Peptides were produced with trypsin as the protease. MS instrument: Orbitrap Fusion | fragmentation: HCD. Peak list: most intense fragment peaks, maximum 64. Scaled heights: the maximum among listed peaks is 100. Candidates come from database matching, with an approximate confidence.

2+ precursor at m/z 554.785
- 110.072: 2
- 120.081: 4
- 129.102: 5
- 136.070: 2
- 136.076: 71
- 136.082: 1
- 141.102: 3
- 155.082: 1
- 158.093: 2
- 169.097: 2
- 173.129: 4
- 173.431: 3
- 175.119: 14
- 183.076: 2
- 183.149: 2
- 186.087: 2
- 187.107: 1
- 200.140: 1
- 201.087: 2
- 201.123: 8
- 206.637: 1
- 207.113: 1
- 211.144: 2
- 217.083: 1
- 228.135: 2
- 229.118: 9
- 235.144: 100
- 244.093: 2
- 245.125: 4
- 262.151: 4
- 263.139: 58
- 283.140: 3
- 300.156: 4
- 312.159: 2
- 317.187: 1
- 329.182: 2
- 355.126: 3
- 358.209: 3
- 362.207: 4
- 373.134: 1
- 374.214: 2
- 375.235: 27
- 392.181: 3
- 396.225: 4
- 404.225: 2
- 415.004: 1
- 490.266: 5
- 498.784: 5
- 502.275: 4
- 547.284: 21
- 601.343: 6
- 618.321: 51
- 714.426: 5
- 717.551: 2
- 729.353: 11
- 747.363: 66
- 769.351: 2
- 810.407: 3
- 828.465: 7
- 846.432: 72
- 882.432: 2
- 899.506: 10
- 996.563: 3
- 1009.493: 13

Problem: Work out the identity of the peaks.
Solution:
y1 +R	175.119
y4 +SLD	490.266
y5 +G	547.284
y6 +A	618.321
y7 +E	747.363
y8 +V	846.432
y9 +Y	1009.493
b2 +VY	263.139
b3 +V	362.207
y1-NH3	158.093
y7-H2O	729.353
a2	235.144
internal SL-CO	173.129
internal EA-H2O	183.076
internal EA	201.087
internal SL	201.123
internal VE	229.118
internal VEA	300.156
internal AGSL	329.182
internal YVE	392.181
Y immonium	136.076

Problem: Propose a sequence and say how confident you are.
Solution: VYVEAGSLDR [0.99]
Likely also present: LPANLVQAQR, 2+, precursor 555.33. Ions: b2 211.144, y3 374.214, b4 396.225, y4 502.275, y5 601.343, y6 714.426, y7 828.465, y8 899.506, y9 996.563